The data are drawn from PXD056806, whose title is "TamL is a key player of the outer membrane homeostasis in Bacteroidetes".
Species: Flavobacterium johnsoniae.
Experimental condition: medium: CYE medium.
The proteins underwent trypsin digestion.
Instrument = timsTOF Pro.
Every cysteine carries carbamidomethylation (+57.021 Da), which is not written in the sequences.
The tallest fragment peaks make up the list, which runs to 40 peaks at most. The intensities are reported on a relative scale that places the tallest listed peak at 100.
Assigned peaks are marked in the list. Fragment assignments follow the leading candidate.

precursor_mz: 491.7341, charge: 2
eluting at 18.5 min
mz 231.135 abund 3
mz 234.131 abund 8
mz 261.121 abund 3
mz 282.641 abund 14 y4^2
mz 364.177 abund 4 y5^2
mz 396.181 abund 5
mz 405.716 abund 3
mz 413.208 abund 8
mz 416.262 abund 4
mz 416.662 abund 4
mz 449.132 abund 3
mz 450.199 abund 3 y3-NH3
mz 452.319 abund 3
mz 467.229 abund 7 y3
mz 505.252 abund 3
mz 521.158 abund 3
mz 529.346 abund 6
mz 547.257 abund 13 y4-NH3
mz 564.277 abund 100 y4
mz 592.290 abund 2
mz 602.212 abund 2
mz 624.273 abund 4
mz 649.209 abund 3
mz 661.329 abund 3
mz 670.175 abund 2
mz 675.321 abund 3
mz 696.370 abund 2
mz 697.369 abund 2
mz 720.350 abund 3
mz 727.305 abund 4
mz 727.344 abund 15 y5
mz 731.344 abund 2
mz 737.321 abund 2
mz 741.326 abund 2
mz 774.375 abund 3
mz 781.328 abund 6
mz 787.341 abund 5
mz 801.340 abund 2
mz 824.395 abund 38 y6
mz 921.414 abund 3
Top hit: ASPYPYER
Match probability: 98%
Modified residues: none
Chemical formula: C45H63N11O14
Error: -2.0 ppm
Cleavages seen: 4 of 7
Protein match: TonB-linked outer membrane protein, SusC/RagA family (SAMN05444388_103393, A0A1M5LAZ5)
Position in protein: 622-629
Precursor neutral mass: 981.454 Da